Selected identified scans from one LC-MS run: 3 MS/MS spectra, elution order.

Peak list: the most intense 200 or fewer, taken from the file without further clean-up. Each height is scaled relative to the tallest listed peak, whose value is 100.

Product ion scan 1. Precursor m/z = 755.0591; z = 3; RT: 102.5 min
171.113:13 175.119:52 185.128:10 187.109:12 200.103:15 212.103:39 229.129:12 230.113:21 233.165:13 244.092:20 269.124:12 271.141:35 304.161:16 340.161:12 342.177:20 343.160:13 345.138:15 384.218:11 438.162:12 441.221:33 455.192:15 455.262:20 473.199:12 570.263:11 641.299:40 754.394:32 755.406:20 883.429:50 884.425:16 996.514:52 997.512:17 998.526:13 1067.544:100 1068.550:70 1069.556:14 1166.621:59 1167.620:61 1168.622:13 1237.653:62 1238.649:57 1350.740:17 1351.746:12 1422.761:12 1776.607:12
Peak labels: 175.119 y1, 304.161 y2, 441.221 y3, 570.263 y4, 641.299 y5, 883.429 y7, 996.514 y8, 1067.544 y9, 1166.621 y10, 1237.653 y11, 1350.740 y12, 230.113 b3, 473.199 b5, 212.103 b3-H2O, 340.161 b4-H2O, 455.192 b5-H2O, 171.113 internal VA, 185.128 internal AL, 200.103 internal AGA, 244.092 internal QD, 271.141 internal AGAA, 343.160 internal QDV, 345.138 internal TQD, 884.425 y7+i, 997.512 y8+i, 1068.550 y9+i, 1069.556 y9+2i, 1167.620 y10+i, 1168.622 y10+2i, 1238.649 y11+i, 1351.746 y12+i
Possible peptides:
* AGTQDVAGAAALAVALELAEHER, probability 0.99

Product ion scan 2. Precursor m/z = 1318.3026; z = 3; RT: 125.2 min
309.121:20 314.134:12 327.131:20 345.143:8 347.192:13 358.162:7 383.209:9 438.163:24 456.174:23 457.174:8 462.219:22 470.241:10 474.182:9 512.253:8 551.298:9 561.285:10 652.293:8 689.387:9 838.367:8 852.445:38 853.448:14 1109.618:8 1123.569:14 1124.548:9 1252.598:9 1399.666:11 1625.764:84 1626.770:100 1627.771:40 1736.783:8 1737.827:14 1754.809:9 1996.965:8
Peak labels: 347.192 y3, 462.219 y4, 561.285 y5, 689.387 y6, 852.445 y7, 1123.569 y10, 1252.598 y11, 1399.666 y12, 1625.764 y14, 345.143 b4, 474.182 b5, 1736.783 y15-NH3, 327.131 b4-H2O, 456.174 b5-H2O, 652.293 b7-H2O, 838.367 b8-H2O, 1737.827 b32-NH3^2, 314.134 internal SEP, 358.162 internal LED, 383.209 internal PVW, 470.241 internal PVWS, 512.253 internal EPVW, 457.174 b5-H2O+i, 853.448 y7+i, 1626.770 y14+i, 1627.771 y14+2i
Possible peptides:
* EGASEPVWSVTGLSSILEDEIQPEFEGVDYKVDAEK, probability 0.90

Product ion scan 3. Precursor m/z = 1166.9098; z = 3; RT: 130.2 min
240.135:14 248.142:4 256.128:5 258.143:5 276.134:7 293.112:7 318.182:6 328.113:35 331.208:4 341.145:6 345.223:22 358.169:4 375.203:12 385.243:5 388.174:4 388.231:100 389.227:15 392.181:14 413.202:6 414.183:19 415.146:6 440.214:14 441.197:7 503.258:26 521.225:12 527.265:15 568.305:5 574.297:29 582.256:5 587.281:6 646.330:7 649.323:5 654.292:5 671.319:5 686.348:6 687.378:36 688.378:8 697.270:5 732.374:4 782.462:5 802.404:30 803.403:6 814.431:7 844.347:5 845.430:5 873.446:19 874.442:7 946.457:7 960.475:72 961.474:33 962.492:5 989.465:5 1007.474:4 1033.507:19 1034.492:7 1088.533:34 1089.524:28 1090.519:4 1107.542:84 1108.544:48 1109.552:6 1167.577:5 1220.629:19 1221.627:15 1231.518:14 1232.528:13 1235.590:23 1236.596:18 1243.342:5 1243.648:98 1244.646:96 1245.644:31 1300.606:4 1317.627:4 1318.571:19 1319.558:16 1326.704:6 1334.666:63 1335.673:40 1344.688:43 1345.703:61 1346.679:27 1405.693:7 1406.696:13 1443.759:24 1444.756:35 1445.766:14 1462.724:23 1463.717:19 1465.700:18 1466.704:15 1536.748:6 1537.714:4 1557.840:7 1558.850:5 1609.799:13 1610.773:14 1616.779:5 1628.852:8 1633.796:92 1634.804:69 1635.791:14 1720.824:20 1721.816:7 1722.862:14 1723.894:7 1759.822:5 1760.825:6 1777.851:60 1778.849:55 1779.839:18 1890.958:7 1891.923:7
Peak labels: 345.223 y3, 646.330 y5, 845.430 y7, 946.457 y8, 1033.507 y9, 1243.648 y11, 1344.688 y12, 1443.759 y13, 814.431 y15^2, 582.256 b5, 697.270 b6, 844.347 b7, 1231.518 b11, 1318.571 b12, 1326.704 y12-H2O, 1232.528 b11+i, 1244.646 y11+i, 1245.644 y11+2i, 1345.703 y12+i, 1444.756 y13+i, 1445.766 y13+2i
Possible peptides:
* DTHDLDFTTNASPDDILAIVTPISTAQWDIGR, probability 0.90
Probably mixed in: DLYEKPENVFVAGFIGSPAMNLFSADLADGGVR, charge 3, m/z 1167.24; its peaks: 331.208 y3, 388.231 y4, 392.181 b3, 503.258 y5, 521.225 b4, 574.297 y6, 649.323 b5, 687.378 y7, 802.404 y8, 873.446 y9, 960.475 y10, 1088.533 b9, 1107.542 y11, 1220.629 y12, 1235.590 b10, 1334.666 b11, 1405.693 b12, 1462.724 b13, 1536.748 y15, 1609.799 b14, 1633.796 y16, 1720.824 y17, 1777.851 y18

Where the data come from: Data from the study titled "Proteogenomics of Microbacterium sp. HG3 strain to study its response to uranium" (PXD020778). Origin (species): Microbacterium sp. Conditions of this sample: strain: HG3. Protein cleavage by trypsin. Recorded on Q Exactive HF.